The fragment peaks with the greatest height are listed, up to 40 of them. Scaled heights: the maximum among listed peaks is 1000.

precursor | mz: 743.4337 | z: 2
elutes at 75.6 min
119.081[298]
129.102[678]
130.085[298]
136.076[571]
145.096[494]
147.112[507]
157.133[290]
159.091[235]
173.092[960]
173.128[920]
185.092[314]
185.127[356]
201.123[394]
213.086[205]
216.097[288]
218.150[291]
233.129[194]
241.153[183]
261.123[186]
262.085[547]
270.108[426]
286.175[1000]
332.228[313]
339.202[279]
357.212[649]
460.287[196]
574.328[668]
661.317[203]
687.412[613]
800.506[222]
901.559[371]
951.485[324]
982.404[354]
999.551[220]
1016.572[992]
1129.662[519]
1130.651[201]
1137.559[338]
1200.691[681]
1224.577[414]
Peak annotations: {"y1 +K": 147.112, "y2 +K(+57.02)": 332.228, "y3 +Q": 460.287, "y4 +N": 574.328, "y5 +I": 687.412, "y8 +DTI": 1016.572, "y9 +I": 1129.662, "y10 +A": 1200.691, "b2 +TA": 173.092, "b3 +I": 286.175, "b4 +A": 357.212, "y1-H2O": 129.102, "y1-NH3": 130.085, "y8-NH3": 999.551, "b4-H2O": 339.202, "a2": 145.096, "internal AI-CO": 157.133, "internal AI": 185.127}
First choice: TAIAIDTIINQK(+57.02)K
Probability correct: 0.90
Runners-up: none found
Elemental formula: C65H116N18O21; Precursor mass error: -2.3 ppm; Share of listed intensity explained: 56%; Bonds covered: 9 of 12; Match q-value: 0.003; Order taken from the database: T1-A2, D6-I8

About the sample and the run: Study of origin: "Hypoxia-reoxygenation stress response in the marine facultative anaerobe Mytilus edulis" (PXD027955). Sample source (organism): Mytilus edulis. Sample conditions: material: digestive gland mitochondria; extract: phosphoprotein enrichment; treatment: hypoxia-reoxygenation (10 min anoxia, 15 min reoxygenation). Peptides were produced with trypsin as the protease. MS instrument: Q Exactive.